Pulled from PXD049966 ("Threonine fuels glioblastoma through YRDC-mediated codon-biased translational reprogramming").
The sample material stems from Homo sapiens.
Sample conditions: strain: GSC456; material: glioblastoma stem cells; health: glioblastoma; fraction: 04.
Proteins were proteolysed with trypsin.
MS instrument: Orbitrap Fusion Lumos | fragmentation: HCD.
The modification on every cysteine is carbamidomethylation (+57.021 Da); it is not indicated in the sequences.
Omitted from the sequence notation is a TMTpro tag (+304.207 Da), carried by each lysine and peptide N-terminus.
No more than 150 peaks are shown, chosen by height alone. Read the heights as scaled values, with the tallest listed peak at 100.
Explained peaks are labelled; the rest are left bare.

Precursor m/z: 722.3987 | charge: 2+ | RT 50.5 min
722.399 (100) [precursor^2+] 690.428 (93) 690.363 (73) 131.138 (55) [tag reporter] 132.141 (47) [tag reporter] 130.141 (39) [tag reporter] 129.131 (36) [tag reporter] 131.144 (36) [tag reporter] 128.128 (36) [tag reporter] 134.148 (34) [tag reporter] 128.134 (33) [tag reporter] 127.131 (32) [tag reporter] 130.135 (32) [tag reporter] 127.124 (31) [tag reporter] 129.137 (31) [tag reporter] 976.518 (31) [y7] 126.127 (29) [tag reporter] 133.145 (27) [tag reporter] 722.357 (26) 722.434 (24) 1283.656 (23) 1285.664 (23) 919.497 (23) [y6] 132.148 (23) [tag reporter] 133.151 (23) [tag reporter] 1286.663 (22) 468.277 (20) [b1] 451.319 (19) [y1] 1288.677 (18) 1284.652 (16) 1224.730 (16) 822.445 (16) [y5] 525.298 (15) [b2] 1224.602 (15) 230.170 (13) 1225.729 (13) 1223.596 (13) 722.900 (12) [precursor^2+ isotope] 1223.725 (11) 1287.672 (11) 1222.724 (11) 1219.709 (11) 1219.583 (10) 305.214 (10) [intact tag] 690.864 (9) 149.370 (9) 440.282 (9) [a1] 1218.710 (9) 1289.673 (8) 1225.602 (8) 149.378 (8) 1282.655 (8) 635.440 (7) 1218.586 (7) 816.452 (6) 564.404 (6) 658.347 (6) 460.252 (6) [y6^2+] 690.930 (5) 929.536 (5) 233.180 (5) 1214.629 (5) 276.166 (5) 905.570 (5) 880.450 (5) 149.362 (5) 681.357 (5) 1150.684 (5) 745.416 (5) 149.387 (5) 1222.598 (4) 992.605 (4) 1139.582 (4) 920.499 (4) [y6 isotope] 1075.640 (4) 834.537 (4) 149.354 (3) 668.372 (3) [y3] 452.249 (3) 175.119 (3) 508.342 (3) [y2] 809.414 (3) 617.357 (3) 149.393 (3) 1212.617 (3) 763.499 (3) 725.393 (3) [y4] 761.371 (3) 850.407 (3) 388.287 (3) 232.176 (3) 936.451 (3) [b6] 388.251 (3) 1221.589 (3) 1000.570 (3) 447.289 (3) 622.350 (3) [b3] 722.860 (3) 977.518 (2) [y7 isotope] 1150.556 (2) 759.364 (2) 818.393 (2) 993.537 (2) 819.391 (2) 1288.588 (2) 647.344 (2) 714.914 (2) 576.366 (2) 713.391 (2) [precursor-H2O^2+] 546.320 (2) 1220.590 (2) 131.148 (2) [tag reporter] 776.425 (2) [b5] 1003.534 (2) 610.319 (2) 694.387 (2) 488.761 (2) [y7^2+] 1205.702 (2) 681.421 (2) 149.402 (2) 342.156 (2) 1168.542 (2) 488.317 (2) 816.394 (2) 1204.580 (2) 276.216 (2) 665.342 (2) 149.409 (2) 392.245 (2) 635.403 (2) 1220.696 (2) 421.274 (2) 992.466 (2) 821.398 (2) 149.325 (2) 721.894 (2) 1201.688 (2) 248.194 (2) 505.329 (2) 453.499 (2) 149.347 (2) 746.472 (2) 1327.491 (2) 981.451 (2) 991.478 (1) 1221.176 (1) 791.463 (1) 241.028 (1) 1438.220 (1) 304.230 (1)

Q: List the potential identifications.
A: YGPPGCGK (confident, 99%)

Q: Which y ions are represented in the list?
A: y1, y2, y3, y4, y5, y6 and y7.

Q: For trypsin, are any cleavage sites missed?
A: None present.

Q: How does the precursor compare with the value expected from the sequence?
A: We calculate m/z 722.3991, so the error is -0.6 ppm.

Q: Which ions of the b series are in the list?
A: b1, b2, b3, b5 and b6.